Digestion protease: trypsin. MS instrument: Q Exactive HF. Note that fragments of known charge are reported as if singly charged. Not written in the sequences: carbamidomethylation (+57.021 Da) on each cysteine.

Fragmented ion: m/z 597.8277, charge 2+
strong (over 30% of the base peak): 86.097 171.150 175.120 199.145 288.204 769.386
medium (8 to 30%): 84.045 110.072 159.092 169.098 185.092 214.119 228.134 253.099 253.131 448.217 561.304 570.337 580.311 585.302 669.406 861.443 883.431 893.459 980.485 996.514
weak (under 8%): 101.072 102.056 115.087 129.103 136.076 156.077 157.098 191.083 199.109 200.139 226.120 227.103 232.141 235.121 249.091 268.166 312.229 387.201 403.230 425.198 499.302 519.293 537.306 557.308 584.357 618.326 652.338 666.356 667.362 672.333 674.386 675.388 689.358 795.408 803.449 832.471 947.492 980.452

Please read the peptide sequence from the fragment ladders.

In neutral form, the 2+ precursor at m/z 597.8277 has a mass of 1193.641 Da.

y series from the C-terminal end, starting value H2O + H+ (19.018):
y1 175.120: +156.102 = R
y3 387.201: +212.081 = a gap that may be D + P (this step gives no order)
y5 585.302: +198.101 = a gap that may be P + T (this step gives no order)
y6 672.333: +87.031 = S
y7 769.386: +97.053 = P
y8 883.431: +114.045 = N
y9 996.514: +113.083 = L/I
Going from the last y ion to the whole peptide (MH+): 198.13 = possibly V + V

Reading the b ions from the N-terminus, with a proton (1.007) as the start:
b2 199.145: +198.138 = possibly V + V
b3 312.229: +113.084 = L/I

These steps get as far as [gap 198.138]LNPS[gap 198.101][gap 212.081]R, leaving the gaps open. Mass does not tell L from I, so L stands for either.

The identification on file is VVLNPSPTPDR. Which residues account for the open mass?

198.138: VV, 198.137 by calculation
198.101: PT, 198.100 by calculation
212.081: PD, 212.080 by calculation
Calculated mass 1193.640 Da; observed 1193.641 Da.

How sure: 99%
Peak assignments: y7 (769.39); b2 (199.15); y1 (175.12); immonium L/I (86.10); a2 (171.15); y5 (585.30); y8 (883.43); y9 (996.51); internal PS (185.09); internal LN (228.13); y6 (672.33); b3 (312.23); internal PS-CO (157.10); internal LN-CO (200.14); y3 (387.20); internal PT (199.11)